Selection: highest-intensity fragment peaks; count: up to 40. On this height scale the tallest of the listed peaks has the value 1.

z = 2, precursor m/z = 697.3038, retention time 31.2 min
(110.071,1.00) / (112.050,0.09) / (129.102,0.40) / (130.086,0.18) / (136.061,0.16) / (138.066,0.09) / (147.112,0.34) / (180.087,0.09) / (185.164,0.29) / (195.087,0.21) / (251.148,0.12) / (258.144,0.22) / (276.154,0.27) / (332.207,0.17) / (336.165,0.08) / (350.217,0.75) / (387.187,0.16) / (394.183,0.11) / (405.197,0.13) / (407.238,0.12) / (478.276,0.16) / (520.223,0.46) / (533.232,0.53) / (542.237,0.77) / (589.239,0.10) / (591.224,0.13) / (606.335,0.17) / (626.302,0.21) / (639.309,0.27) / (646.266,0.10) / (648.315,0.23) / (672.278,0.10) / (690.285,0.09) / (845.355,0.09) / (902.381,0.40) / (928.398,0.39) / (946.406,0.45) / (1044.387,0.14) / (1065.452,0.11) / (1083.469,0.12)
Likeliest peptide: VLHGAQTS[Phospho]DEEK - 90% or VLHGAQT[Phospho]SDEEK - 10%
Share of listed intensity explained: 73%; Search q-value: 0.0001; From protein: SRA stem-loop-interacting RNA-binding protein, mitochondrial (Slirp, D4A4W6); Taxon: Rattus norvegicus; Precursor neutral mass: 1392.593 Da
Labelled peaks for the first candidate:
(110.071,1.00) = H immonium / (112.050,0.09) = n/a / (129.102,0.40) = y1-H2O / (130.086,0.18) = y1-NH3 / (136.061,0.16) = n/a / (138.066,0.09) = n/a / (147.112,0.34) = y1 / (180.087,0.09) = n/a / (185.164,0.29) = a2 / (195.087,0.21) = internal-HG / (251.148,0.12) = internal-LH / (258.144,0.22) = y2-H2O / (276.154,0.27) = y2 / (332.207,0.17) = b3-H2O / (336.165,0.08) = n/a / (350.217,0.75) = b3 / (387.187,0.16) = y3-H2O / (394.183,0.11) = internal-HGAQ / (405.197,0.13) = y3 / (407.238,0.12) = b4 / (478.276,0.16) = b5 / (520.223,0.46) = y4 / (533.232,0.53) = n/a / (542.237,0.77) = y10-H3PO4^2 / (589.239,0.10) = y5-H3PO4 / (591.224,0.13) = y10^2 / (606.335,0.17) = b6 / (626.302,0.21) = n/a / (639.309,0.27) = n/a / (646.266,0.10) = n/a / (648.315,0.23) = precursor-H3PO4^2 / (672.278,0.10) = n/a / (690.285,0.09) = y6-H3PO4 / (845.355,0.09) = n/a / (902.381,0.40) = n/a / (928.398,0.39) = n/a / (946.406,0.45) = y9-H3PO4 / (1044.387,0.14) = y9 / (1065.452,0.11) = n/a / (1083.469,0.12) = y10-H3PO4

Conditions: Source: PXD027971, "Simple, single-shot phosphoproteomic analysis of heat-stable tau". The study's record names Macaca mulatta and Rattus norvegicus. Protease for the digest: trypsin. Data were collected on Q Exactive.